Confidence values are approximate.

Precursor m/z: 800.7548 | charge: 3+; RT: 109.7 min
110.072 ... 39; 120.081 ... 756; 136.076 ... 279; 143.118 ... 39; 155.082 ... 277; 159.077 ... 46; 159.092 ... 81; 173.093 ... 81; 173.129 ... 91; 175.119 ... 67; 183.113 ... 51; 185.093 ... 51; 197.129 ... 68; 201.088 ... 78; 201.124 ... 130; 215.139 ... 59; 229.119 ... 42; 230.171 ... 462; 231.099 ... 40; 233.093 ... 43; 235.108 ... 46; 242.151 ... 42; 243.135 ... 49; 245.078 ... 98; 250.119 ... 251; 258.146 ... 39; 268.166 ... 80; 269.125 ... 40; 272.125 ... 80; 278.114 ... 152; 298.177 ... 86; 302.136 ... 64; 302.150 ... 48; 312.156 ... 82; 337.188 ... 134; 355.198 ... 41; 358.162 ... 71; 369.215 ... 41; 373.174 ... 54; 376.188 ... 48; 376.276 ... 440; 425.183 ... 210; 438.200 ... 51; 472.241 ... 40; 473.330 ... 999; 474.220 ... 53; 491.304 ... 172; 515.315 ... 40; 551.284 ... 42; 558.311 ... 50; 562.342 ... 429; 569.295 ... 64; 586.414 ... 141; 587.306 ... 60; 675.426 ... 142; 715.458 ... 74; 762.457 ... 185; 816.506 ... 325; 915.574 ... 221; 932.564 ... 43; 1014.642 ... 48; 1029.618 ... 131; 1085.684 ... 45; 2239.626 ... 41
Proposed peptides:
1. NYFIDEIESIFPGLSLADK[+229.1629] (confidence 99%)
Formula: C109[13C]4H171N22[15N]O34; Calculated mass: 2399.2463 Da; Precursor mass error: -1.6 ppm; Share of listed intensity explained: 48%; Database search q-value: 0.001; From protein: MICOS complex subunit Mic60 (Mitofilin, P91928); Residues: 361-379; Observed mass: 2399.243 Da; Stretches of unproven order: N1-Y2, I4-F11, G13-L14
Assigned peaks: y1 376.28; y2 491.30; y3 562.34; y4 675.43; y5 762.46; y7 932.56; y8 1029.62; y8++ 515.32; b2 278.11; b3 425.18; a2 250.12; internal GLS 258.15; internal PGL 268.17; internal FPG 302.15; internal PGLS 355.20; internal IDE 358.16; internal FID 376.19; immonium F 120.08; immonium Y 136.08; whole tag 230.17

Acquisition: The biological material was derived from Drosophila melanogaster. Conditions of this sample: extract: iPOND streptavidin pull-down of EdU-labelled nascent chromatin; multiplexed conditions: EdU pulse and thymidine chase replicates. Digestion of the proteins employed trypsin. The peptide ions were fragmented by HCD.